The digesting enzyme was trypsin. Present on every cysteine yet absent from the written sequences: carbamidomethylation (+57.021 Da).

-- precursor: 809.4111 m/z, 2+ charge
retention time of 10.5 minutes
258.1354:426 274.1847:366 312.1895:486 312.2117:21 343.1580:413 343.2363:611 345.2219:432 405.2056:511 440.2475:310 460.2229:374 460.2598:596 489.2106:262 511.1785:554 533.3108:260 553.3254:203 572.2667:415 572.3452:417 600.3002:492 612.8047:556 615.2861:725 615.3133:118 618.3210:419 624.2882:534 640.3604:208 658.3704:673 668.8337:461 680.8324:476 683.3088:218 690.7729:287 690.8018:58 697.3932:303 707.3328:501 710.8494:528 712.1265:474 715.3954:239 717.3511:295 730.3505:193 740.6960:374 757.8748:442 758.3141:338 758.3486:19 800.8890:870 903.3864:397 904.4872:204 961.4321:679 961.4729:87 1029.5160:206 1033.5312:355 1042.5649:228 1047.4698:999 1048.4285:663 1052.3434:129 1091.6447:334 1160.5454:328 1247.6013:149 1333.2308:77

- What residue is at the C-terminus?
  Residue: arginine (R).

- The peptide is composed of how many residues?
  Length: 16 residues.

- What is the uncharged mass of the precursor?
  With 1.00728 as the proton mass, (m/z − 1.00728) × 2 = 1616.808 Da.

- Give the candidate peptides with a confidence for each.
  {"SLGLSLSGGEQEDAVR": "99%"}

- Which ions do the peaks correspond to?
  y10 at 1047.4698; parent-NH3²⁺ at 800.8890; y12-H2O²⁺ at 615.2861; b7 at 658.3704; y4 at 460.2598; y12²⁺ at 624.2882; y13²⁺ at 680.8324; y3 at 345.2219; y5-NH3 at 572.2667; y2 at 274.1847; y11 at 1160.5454; b5-H2O at 440.2475; b8-H2O at 697.3932; y6 at 717.3511; b8 at 715.3954; b7-H2O at 640.3604; b11 at 1029.5160; b6-H2O at 553.3254; y12 at 1247.6013

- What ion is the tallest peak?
  The ion y10 gives the peak at m/z 1047.4698; it corresponds to the last 10 residues (SGGEQEDAVR), charge 1+.

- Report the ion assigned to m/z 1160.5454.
  The identity of the m/z 1160.5454 peak is y11: the last 11 residues (LSGGEQEDAVR), charge 1+.

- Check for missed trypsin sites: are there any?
  The peptide contains none.